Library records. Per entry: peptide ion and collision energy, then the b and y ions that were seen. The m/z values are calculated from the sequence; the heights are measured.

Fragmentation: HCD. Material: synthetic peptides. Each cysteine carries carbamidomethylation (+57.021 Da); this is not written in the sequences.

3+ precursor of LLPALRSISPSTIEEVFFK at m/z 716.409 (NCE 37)
294.181  100 [y2]
441.250  78 [y3]
961.025  71 [y17++]
798.403  70 [y6]
147.113  68 [y1]
227.175  53 [b2]
669.361  37 [y5]
1012.535  29 [y8]
1099.567  28 [y9]
911.487  20 [y7]
540.318  19 [y4]
598.814  18 [y10++]

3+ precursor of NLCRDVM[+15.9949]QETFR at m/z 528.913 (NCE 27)
679.303  100 [y10++]
680.336  32 [y5]
423.235  14 [y3]
228.134  14 [b2]
552.278  13 [y4]
735.845  12 [y11++]
599.288  9 [y9++]
758.361  7 [b6]
659.293  6 [b5]
414.189  6 [y6++]
827.372  5 [y6]
175.119  4 [y1]
453.202  3 [b7++]
517.231  3 [b8++]
905.397  3 [b7]
322.187  2 [y2]
379.684  2 [b6++]
330.150  2 [b5++]
463.724  2 [y7++]
388.165  1 [b3]
581.753  1 [b9++]
340.672  1 [y5++]
1041.467  1 [y8]
926.440  1 [y7]
1033.455  1 [b8]
544.266  1 [b4]

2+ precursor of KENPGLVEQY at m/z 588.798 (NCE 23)
738.414  100 [b7]
867.457  57 [b8]
639.346  54 [b6]
182.081  49 [y1]
995.516  48 [b9]
372.188  38 [b3]
310.140  35 [y2]
805.409  35 [y7]
498.261  30 [b9++]
439.182  25 [y3]
434.232  21 [b8++]
538.251  16 [y4]
369.711  8 [b7++]
526.262  6 [b5]
919.452  3 [y8]
651.335  3 [y5]
258.145  2 [b2]
469.241  2 [b4]
320.177  2 [b6++]
708.356  2 [y6]

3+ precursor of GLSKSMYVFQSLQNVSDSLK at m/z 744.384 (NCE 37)
549.288  100 [y5]
866.444  96 [b8]
762.399  84 [y7]
767.376  63 [b7]
147.113  61 [y1]
1090.574  54 [y10]
648.356  51 [y6]
890.458  50 [y8]
347.229  45 [y3]
1003.542  32 [y9]
462.256  26 [y4]
260.197  23 [y2]
604.312  23 [b6]
1013.512  22 [b9]
171.113  22 [b2]
258.145  13 [b3]
473.272  12 [b5]
507.260  7 [b9++]
1218.632  7 [y11]
1365.701  5 [y12]
386.240  5 [b4]
986.478  4 [b18++]
571.289  4 [b10++]

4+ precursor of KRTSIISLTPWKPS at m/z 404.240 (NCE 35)
307.668  100 [y5++]
331.198  38 [y3]
203.103  36 [y2]
393.745  31 [b7++]
614.330  30 [y5]
786.483  26 [b7]
586.367  13 [b5]
517.277  12 [y4]
450.287  11 [b8++]
699.451  11 [b6]
350.229  11 [b6++]
106.050  10 [y1]
293.687  5 [b5++]
358.192  3 [y6++]
473.283  2 [b4]
899.567  2 [b8]
386.251  1 [b3]
334.210  1 [b9+++]
500.811  1 [b9++]
237.145  1 [b4++]

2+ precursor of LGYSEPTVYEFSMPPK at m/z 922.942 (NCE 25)
1295.634  100 [y11]
341.218  28 [y3]
998.465  25 [y8]
550.251  24 [b5]
648.321  16 [y11++]
334.176  11 [b3]
1511.709  8 [y13]
835.402  8 [y7]
1424.677  7 [y12]
1198.581  6 [y10]
847.420  5 [b8]
421.208  5 [b4]
706.359  4 [y6]
837.890  2 [y14++]
1097.534  2 [y9]
866.400  2 [y15++]
472.259  2 [y4]
559.291  2 [y5]
712.842  2 [y12++]
244.166  1 [y2]

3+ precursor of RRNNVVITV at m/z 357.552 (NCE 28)
370.220  100 [b6++]
426.762  61 [b7++]
118.086  58 [y1]
320.686  39 [b5++]
477.286  18 [b8++]
739.432  17 [b6]
219.134  15 [y2]
271.151  13 [b4++]
313.210  5 [b2]